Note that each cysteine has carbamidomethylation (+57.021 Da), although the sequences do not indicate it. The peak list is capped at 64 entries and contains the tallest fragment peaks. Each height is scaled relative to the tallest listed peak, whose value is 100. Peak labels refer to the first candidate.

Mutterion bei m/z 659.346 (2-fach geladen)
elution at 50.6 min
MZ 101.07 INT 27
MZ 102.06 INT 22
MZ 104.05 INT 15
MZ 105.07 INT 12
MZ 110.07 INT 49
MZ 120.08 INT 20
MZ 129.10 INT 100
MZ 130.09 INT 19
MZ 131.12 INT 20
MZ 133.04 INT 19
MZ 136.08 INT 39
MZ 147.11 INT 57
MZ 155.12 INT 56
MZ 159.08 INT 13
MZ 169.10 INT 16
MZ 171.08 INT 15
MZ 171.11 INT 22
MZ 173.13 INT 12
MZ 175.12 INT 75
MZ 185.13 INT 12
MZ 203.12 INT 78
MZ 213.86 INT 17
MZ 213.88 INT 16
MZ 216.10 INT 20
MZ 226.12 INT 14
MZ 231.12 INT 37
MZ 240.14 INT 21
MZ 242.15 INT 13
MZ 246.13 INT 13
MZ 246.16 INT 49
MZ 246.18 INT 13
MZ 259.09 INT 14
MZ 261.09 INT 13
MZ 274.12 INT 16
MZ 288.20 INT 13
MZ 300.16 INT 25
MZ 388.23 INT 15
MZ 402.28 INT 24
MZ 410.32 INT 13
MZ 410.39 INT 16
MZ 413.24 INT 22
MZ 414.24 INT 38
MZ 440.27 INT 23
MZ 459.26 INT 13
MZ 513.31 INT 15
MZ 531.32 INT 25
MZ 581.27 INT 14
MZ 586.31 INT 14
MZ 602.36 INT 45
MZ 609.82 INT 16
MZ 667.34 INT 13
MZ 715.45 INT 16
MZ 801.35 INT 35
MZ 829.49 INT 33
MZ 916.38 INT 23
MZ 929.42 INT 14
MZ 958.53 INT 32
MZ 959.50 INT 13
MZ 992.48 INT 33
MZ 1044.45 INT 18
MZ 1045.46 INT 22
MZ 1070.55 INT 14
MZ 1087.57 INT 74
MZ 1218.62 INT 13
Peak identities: imm E at 102.06, imm M at 104.05, y1-H2O at 129.10, y1-NH3 at 130.09, y1 at 147.11, a2 at 203.12, b2 at 231.12, internal AEV at 300.16, y3 at 402.28, internal LAEV at 413.24, y4-H2O at 513.31, y4 at 531.32, y5 at 602.36, y10++ at 609.82, y6 at 715.45, y7 at 829.49, y8 at 958.53, y9-NH3 at 1070.55, y9 at 1087.57, y10 at 1218.62
Rank 1: VMEENLAEVRK [99%]
Mods: none
Formula: C55H96N16O19S
Calculated monoisotopic mass: 1316.6758 Da
Bond coverage: 9 of 10
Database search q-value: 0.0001
Protein match: Laminin subunit beta-1 (DPMN_004230, A0A9D4RVI1)
Position in protein: 1241-1251

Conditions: The sample derives from Dreissena rostriformis bugensis. Sample details: material: digestive gland. The peptides come from proteins digested with trypsin. These spectra were measured on Q Exactive HF-X.